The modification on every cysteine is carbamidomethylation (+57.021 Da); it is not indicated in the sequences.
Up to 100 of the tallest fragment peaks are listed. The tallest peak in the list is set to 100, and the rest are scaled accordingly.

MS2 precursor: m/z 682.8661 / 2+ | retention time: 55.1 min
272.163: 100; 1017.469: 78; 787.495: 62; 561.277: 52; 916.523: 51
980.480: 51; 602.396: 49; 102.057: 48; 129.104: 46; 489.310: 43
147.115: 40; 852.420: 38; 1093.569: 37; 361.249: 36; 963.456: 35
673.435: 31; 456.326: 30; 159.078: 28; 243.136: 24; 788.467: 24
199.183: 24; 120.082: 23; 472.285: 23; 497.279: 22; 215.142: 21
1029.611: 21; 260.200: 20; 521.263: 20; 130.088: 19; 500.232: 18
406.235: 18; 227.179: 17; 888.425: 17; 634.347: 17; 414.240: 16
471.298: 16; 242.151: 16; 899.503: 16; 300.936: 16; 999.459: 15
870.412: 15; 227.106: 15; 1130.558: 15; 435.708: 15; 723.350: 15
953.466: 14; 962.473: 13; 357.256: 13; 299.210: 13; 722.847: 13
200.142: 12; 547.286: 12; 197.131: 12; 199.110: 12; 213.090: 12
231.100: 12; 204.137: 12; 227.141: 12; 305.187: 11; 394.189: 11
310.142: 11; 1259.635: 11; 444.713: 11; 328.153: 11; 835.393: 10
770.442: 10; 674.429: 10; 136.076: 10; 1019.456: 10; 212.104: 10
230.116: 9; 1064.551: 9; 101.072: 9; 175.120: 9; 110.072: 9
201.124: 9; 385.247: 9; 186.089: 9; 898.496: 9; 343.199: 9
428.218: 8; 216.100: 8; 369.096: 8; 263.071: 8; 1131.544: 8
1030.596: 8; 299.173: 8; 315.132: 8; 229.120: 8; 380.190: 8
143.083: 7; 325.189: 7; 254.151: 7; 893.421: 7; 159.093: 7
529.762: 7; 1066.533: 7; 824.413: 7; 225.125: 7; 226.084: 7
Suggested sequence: TGLIQW(+31.99)LDTTGK
Probability correct: 0.90
Other candidates: none in contention
Molecular formula: C60H97N15O21; Bond coverage: 10 of 11; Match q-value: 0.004; Taxon: Carnobacterium maltaromaticum; Observed mass: 1363.718 Da
Peaks accounted for: 272.163 -> b3, 980.480 -> y8, 129.104 -> y1-H2O, 147.115 -> y1, 852.420 -> y7, 1093.569 -> y9, 963.456 -> y8-NH3, 159.078 -> b2, 521.263 -> y5, 130.088 -> y1-NH3, 406.235 -> y4, 634.347 -> y6, 962.473 -> y8-H2O, 357.256 -> a4, 547.286 -> y9^2, 204.137 -> y2, 305.187 -> y3, 835.393 -> y7-NH3, 101.072 -> immonium Q, 385.247 -> b4, 254.151 -> b3-H2O, 159.093 -> immonium W

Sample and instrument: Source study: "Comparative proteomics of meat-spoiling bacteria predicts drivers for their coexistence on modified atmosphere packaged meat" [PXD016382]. Recorded for this sample: material: bacterial cells; medium: meat simulation medium; time: exponential growth phase. The proteins had been digested by trypsin. Fragmentation by HCD; spectra measured on Q Exactive HF-X.